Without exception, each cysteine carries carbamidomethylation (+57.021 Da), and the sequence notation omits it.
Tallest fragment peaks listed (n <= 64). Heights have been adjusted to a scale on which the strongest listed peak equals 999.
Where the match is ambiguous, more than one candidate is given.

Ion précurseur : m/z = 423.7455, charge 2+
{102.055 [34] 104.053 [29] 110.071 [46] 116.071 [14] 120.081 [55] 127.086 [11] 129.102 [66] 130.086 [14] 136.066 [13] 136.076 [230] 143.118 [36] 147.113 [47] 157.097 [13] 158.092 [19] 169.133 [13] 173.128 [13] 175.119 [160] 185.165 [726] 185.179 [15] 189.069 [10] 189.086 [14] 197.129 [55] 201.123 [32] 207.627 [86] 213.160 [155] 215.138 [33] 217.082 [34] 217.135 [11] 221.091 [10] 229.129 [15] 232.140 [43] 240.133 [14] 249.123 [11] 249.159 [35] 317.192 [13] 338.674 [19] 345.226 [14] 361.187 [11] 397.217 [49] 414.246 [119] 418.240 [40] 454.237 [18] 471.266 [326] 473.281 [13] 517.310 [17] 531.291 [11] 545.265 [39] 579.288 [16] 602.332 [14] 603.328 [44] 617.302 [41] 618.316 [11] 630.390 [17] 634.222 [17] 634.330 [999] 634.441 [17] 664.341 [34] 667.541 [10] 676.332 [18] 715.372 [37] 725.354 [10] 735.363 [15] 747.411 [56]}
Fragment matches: y1 +R at 175.119; y3 +AA at 317.192; y4 +P at 414.246; y4++ at 207.627; y5 +G at 471.266; y6 +Y at 634.330; y7 +I at 747.411; b2 +VI at 213.160; y1-NH3 at 158.092; y2-NH3 at 229.129; y4-NH3 at 397.217; y5-NH3 at 454.237; y6-NH3 at 617.302; a2 at 185.165; YG internal at 221.091; PAA internal at 240.133; Imm-Y at 136.076
Peptide matches:
1) VIYGPAAR (99%)
Calculated monoisotopic mass: 845.4759 Da
Mass error: +0.6 ppm
Intensity explained: 73%
Backbone bonds with an ion: 6 of 7
From protein: Ectonucleotide pyrophosphatase/phosphodiesterase family member 1 (ENPP1, P22413)
Taxon: Homo sapiens
Order taken from the database: none

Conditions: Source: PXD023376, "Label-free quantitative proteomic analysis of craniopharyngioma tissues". Organism: Homo sapiens. Recorded for this sample: material: tumor tissue; clinical group: adamantinomatous craniopharyngioma. Enzymatic digestion was performed using trypsin. Instrument and fragmentation method: Q Exactive Plus, HCD.